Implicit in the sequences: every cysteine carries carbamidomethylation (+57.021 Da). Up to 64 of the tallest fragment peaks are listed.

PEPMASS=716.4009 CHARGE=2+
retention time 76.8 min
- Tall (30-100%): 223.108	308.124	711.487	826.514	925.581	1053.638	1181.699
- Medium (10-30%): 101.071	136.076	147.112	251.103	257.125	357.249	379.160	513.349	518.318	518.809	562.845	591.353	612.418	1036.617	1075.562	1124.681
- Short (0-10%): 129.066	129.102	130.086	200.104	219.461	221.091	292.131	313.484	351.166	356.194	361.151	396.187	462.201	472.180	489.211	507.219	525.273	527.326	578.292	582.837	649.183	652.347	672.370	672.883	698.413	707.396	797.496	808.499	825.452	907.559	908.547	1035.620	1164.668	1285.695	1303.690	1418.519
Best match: SYGAQVDVVRPLK (confidence 99%)
Modified residues: none; Chemical formula: C64H106N18O19; Theoretical neutral mass: 1430.7882 Da
Peak annotations: immonium Q = 101.071, internal-GA = 129.066, y1-H2O+ = 129.102, y1-NH3+ = 130.086, immonium Y = 136.076, y1+ = 147.112, internal-AQ = 200.104, internal-YG = 221.091, a2+ = 223.108, b2+ = 251.103, internal-GAQ = 257.125, internal-YGA = 292.131, b3+ = 308.124, a4+ = 351.166, internal-GAQV = 356.194, y3+ = 357.249, b4-H2O+ = 361.151, b4+ = 379.160, b5-H2O+ = 489.211, b5+ = 507.219, y4+ = 513.349, y9-H2O++ = 518.318, y9-NH3++ = 518.809, y9++ = 527.326, y10++ = 562.845, b11-NH3++ = 578.292, y11-NH3++ = 582.837, y11++ = 591.353, y5+ = 612.418, y12++ = 672.883, precursor-H2O++ = 707.396, y6+ = 711.487, y7-H2O+ = 808.499, y7+ = 826.514, y8-NH3+ = 908.547, y8+ = 925.581, y9-H2O+ = 1035.620, y9-NH3+ = 1036.617, y9+ = 1053.638, b10+ = 1075.562, y10+ = 1124.681, y11-NH3+ = 1164.668, y11+ = 1181.699, b12+ = 1285.695

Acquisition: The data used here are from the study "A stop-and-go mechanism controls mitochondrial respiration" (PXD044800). Sampled organism(s): Saccharomyces cerevisiae. Sample conditions: material: mitochondria. The digestion used trypsin. Mass spectrometer used: Orbitrap Exploris 480.